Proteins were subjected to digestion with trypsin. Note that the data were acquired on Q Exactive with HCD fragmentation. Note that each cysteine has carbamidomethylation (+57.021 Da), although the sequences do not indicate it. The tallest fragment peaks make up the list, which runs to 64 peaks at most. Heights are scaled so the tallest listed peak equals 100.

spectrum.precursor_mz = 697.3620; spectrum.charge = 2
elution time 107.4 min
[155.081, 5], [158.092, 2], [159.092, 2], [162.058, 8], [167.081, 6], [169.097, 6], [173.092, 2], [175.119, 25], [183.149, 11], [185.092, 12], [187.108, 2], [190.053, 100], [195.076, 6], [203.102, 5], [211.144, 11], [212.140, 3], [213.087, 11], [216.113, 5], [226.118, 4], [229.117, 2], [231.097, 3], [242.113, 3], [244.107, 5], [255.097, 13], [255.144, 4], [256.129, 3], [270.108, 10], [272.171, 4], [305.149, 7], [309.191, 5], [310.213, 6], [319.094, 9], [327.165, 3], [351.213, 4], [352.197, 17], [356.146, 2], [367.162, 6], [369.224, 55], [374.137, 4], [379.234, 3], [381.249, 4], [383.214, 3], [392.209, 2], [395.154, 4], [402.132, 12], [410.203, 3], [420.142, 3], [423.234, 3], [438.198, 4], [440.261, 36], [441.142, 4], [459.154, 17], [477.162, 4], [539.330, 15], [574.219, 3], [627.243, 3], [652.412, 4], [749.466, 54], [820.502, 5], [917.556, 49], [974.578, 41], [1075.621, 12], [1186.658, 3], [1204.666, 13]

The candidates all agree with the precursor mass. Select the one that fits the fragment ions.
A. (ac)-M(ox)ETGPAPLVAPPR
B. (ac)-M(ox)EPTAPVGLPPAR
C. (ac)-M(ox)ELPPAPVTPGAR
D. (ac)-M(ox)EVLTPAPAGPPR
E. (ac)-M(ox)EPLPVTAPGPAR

The answer is A, (ac)-M(ox)ETGPAPLVAPPR. The matched b and y ions number 17 for A, 6 for B, 5 for C, 7 for D and 5 for E.

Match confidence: near certain, 99%
Peaks accounted for: int(GP) = 155.081; y1-17 = 158.092; a1 = 162.058; int(PA) = 169.097; y1 = 175.119; int(PL-28) = 183.149; b1 = 190.053; int(ET-28) = 203.102; int(PL) = 211.144; int(ET-18) = 213.087; int(GPA) = 226.118; int(ET) = 231.097; b2-64 = 255.097; y2-17 = 255.144; int(TGP) = 256.129; y2 = 272.171; int(PLV) = 310.213; b2 = 319.094; int(TGPA) = 327.165; y3-18 = 351.213; y3-17 = 352.197; b3-64 = 356.146; y3 = 369.224; int(PAPL) = 379.234; int(APLV) = 381.249; b3-18 = 402.132; b3 = 420.142; y4-17 = 423.234; y4 = 440.261; b4-18 = 459.154; b4 = 477.162; y5 = 539.330; b5 = 574.219; b6-18 = 627.243; y6 = 652.412; y7 = 749.466; y8 = 820.502; y9 = 917.556; y10 = 974.578; y11 = 1075.621; y12-18 = 1186.658; y12 = 1204.666